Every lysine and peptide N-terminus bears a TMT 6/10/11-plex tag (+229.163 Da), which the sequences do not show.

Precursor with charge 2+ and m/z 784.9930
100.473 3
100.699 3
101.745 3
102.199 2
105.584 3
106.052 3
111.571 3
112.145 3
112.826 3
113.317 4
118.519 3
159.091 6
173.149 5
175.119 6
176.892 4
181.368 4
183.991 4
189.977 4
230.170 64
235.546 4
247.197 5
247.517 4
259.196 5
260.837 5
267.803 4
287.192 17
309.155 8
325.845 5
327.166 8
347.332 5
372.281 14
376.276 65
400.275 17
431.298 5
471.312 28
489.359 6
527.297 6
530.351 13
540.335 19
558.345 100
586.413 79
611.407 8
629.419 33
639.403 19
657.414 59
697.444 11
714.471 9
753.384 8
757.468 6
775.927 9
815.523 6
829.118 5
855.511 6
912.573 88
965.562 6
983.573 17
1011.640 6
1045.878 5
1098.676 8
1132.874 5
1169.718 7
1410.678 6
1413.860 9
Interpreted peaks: y1 +K 376.276, y2 +L 489.359, y3 +P 586.413, y4 +Q 714.471, y5 +T 815.523, y6 +P 912.573, y7 +V 1011.640, y8 +S 1098.676, y9 +A 1169.718, b1 +G 287.192, b2 +L 400.275, b3 +A 471.312, b4 +S 558.345, b5 +V 657.414, b7 +PT 855.511, b8 +Q 983.573, y4-NH3 697.444, b4-H2O 540.335, b5-H2O 639.403, b8-H2O 965.562, a1 259.196, a2 372.281, a4 530.351, a5 629.419, internal PTQ-H2O 309.155, internal PTQ 327.166, cleaved tag 230.170
Interpretation: GLASVPTQPLK - 99%
Modified residues: only the fixed ones
Formula: C66[13C]8H127N15[15N]2O19
Theoretical neutral mass: 1567.9703 Da
Explained intensity: 81%
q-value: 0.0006
Observed mass: 1567.971 Da

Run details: The sample was sourced from Canis lupus familiaris. Sample details: strain: MDCK-II. The peptides result from digestion with trypsin. Mass spectrometer used: Orbitrap Fusion Lumos.